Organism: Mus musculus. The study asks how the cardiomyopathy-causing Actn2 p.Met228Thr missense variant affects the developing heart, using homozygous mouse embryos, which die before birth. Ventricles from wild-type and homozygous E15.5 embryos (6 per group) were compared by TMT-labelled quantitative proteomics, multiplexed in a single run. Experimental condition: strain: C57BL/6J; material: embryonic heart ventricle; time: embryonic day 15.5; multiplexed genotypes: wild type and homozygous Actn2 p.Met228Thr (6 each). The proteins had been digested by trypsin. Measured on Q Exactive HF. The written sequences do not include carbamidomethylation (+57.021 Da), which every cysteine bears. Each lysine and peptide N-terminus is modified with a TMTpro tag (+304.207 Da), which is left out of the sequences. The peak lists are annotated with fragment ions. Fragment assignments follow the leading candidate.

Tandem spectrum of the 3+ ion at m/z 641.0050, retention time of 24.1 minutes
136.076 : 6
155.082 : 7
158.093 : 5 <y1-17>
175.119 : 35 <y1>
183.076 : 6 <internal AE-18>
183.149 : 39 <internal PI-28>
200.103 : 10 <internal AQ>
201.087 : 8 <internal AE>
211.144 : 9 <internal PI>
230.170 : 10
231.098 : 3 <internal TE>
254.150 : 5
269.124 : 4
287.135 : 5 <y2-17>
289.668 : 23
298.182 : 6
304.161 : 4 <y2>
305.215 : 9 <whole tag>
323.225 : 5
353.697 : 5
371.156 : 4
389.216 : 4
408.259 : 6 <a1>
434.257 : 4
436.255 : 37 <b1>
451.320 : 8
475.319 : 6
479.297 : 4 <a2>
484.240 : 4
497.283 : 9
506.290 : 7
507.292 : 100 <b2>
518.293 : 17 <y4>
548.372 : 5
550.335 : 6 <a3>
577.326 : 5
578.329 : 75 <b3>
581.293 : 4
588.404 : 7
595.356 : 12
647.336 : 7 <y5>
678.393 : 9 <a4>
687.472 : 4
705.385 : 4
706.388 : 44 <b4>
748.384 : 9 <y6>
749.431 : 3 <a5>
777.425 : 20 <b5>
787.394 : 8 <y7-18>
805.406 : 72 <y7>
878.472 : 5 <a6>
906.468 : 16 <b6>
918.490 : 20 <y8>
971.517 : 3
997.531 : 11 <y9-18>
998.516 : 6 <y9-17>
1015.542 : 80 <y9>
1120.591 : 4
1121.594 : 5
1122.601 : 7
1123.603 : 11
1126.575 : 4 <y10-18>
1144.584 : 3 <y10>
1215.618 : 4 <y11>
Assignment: MAAQAEPIGTETLER (99%)
Mods: only the fixed ones
Calculated mass: 1919.9947 Da
Matched intensity: 79%
Bonds covered: 13 of 14
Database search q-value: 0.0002
Order not fixed by the main ion series: T12-L13